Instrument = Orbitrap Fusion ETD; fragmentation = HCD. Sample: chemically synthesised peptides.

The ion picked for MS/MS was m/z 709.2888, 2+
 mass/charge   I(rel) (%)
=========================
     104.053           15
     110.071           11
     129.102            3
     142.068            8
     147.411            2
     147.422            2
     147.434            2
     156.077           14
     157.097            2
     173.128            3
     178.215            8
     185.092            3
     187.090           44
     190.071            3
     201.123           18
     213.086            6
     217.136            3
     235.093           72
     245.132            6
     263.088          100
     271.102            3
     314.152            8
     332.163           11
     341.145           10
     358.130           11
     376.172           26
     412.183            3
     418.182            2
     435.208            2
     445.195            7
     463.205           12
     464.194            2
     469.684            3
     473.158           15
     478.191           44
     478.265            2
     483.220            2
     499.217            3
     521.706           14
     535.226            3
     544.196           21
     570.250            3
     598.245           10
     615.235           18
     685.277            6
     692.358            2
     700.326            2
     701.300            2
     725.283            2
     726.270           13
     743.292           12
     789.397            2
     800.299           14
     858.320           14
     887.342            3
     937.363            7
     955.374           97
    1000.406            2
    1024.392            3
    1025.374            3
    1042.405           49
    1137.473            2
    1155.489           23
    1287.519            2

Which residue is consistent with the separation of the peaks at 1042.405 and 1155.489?
The spacing of 113.084 matches leucine or isoleucine (L/I), whose residue mass is 113.084.

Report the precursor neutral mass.
In daltons, 1416.563, from (m/z − 1.00728) × 2.

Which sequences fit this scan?
MMLSPDQAADSDH (confidence 0.99)

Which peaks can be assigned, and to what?
m/z 263.088: b2
m/z 955.374: y9
m/z 235.093: a2
m/z 1042.405: y10
m/z 478.191: y9++
m/z 376.172: b3
m/z 1155.489: y11
m/z 544.196: y5
m/z 201.123: internal LS
m/z 615.235: y6
m/z 473.158: y4
m/z 104.053: immonium M
m/z 521.706: y10++
m/z 156.077: y1
m/z 858.320: y8
m/z 726.270: y7-NH3
m/z 743.292: y7
m/z 463.205: b4
m/z 332.163: internal MLS
m/z 110.071: immonium H
m/z 341.145: internal PDQ
m/z 598.245: internal PDQAAD
m/z 314.152: internal MLS-H2O
m/z 937.363: y9-H2O
m/z 445.195: b4-H2O
m/z 213.086: internal PD
m/z 245.132: internal ML
m/z 271.102: y2
m/z 217.136: internal ML-CO
m/z 173.128: internal LS-CO
m/z 1024.392: y10-H2O
m/z 412.183: internal PDQA
m/z 185.092: internal SP
m/z 1025.374: y10-NH3
m/z 483.220: internal PDQAA
m/z 157.097: internal SP-CO
m/z 1137.473: y11-H2O
m/z 725.283: y7-H2O
m/z 435.208: a4